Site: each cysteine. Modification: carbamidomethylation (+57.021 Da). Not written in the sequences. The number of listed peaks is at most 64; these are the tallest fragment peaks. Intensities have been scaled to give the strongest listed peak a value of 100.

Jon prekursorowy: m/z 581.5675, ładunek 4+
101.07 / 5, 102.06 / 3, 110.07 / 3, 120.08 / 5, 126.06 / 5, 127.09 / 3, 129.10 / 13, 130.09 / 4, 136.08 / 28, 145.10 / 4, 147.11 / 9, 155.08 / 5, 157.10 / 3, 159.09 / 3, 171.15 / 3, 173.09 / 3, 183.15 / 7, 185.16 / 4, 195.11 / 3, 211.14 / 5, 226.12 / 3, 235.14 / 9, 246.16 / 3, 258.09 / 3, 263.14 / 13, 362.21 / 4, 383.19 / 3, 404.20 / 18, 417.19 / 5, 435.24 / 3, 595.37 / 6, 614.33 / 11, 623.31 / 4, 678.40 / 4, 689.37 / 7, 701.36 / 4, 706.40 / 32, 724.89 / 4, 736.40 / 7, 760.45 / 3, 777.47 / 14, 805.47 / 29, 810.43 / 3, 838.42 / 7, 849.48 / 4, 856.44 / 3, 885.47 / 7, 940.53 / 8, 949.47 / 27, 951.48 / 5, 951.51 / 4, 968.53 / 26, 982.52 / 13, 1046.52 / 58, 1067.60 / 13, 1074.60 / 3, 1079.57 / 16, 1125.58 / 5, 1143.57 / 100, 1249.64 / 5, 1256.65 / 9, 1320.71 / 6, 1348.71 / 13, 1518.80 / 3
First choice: GPVRAPQVYVLPPPAEEM[Oxidation]TKK
Match probability: 90%
Elemental formula: C105H171N27O30S
Calculated mass: 2322.2406 Da
Error: +0.1 ppm
Share of listed intensity explained: 75%
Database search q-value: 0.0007
Measured neutral mass: 2322.241 Da
Order taken from the database: G1-P2, V3-Q7, P14-K20
Annotation: 101.07 is imm(Q); 102.06 is imm(E); 127.09 is a2; 129.10 is y1-H2O; 130.09 is y1-NH3; 136.08 is imm(Y); 147.11 is y1; 155.08 is b2; 183.15 is internal LP-CO; 195.11 is internal PP; 211.14 is internal LP; 226.12 is internal PQ; 235.14 is internal VY-CO; 263.14 is internal VY; 362.21 is internal VYV; 678.40 is a7; 689.37 is b7-NH3; 706.40 is b7; 777.47 is a8; 805.47 is b8; 885.47 is y8-CH4SO; 940.53 is a9; 949.47 is y8; 951.51 is b9-NH3; 968.53 is b9; 982.52 is y9-CH4SO; 1046.52 is y9; 1067.60 is b10; 1079.57 is y10-CH4SO; 1143.57 is y10; 1256.65 is y11; 1518.80 is y13

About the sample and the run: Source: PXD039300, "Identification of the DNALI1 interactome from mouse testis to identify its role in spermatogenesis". Source species: Mus musculus. Sample conditions: material: testis; genotype: wild type; treatment: anti-DNALI1 immunoprecipitation; extract: anti-DNALI1 immunoprecipitate; method: Orbitrap Fusion HCD DDA. Enzymatic digestion was performed using trypsin. Peaks come from MaxQuant's processed lists, in which most multiply charged fragments are given as 1+.